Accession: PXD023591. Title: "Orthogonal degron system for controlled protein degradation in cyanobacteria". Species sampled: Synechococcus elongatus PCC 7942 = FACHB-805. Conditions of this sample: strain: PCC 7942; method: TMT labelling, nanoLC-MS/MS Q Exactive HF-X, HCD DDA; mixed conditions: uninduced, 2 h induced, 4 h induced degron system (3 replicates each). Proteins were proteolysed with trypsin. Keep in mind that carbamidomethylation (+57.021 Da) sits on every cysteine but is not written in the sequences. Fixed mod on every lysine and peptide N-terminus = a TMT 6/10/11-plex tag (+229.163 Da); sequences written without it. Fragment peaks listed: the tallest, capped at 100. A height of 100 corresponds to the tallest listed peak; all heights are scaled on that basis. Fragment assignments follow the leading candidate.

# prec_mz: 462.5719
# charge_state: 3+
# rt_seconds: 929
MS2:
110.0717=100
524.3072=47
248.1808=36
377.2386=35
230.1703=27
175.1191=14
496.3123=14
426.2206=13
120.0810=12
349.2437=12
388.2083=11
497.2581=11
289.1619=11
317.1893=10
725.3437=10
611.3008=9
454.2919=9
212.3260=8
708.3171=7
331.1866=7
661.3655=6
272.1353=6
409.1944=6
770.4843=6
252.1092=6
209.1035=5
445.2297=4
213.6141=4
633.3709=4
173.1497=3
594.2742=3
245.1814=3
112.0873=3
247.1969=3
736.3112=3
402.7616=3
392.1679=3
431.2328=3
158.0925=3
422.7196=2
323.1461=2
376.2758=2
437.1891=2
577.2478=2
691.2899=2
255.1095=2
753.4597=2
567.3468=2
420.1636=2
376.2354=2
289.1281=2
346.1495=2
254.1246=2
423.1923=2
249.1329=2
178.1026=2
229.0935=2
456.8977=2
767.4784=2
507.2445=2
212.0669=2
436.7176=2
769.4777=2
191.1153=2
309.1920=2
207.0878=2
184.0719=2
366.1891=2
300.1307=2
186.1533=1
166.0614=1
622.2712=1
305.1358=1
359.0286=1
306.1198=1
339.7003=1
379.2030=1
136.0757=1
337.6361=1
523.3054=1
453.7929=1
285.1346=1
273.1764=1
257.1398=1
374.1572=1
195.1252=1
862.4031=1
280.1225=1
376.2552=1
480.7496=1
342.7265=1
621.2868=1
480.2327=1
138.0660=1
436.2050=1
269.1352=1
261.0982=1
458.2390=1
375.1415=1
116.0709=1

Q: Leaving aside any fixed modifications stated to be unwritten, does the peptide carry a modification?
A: None to report.

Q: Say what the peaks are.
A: y1 +R 175.1191, y2 +N 289.1619, y3 +H 426.2206, y3++ 213.6141, y4 +A 497.2581, y4++ 249.1329, y5 +N 611.3008, y6 +N 725.3437, y7 +H 862.4031, b1 +F 377.2386, b2 +F 524.3072, b3 +H 661.3655, b3++ 331.1866, b4++ +N 388.2083, b5++ +N 445.2297, b6++ +A 480.7496, y1-NH3 158.0925, y2-NH3 272.1353, y3-NH3 409.1944, y4-NH3 480.2327, y5-NH3 594.2742, y6-NH3 708.3171, y7-NH3++ 423.1923, b4-H2O++ 379.2030, b5-NH3++ 436.7176, a1 349.2437, a2 496.3123, a3 633.3709, precursor-NH3+++ 456.8977, int(AH) 209.1035, int(NN) 229.0935, int(HN) 252.1092, int(FH-CO) 257.1398, int(FH) 285.1346, int(NNA) 300.1307, int(NAH) 323.1461, int(HNNA) 437.1891, imm. H 110.0717, imm. R-NH3 112.0873, imm. F 120.0810, whole tag 230.1703

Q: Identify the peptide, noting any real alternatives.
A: FFHNNAHNR
ID confidence: 0.99

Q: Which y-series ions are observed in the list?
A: y1, y2, y3, y4, y5, y6 and y7.

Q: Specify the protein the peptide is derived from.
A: Phycobilisome rod linker polypeptide (Synpcc7942_1049, Q31PE0), residues 86 to 94 (not unique: other genes encoding it, 1).

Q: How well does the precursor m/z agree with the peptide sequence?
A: The error is -0.9 ppm relative to the theoretical m/z of 462.5723.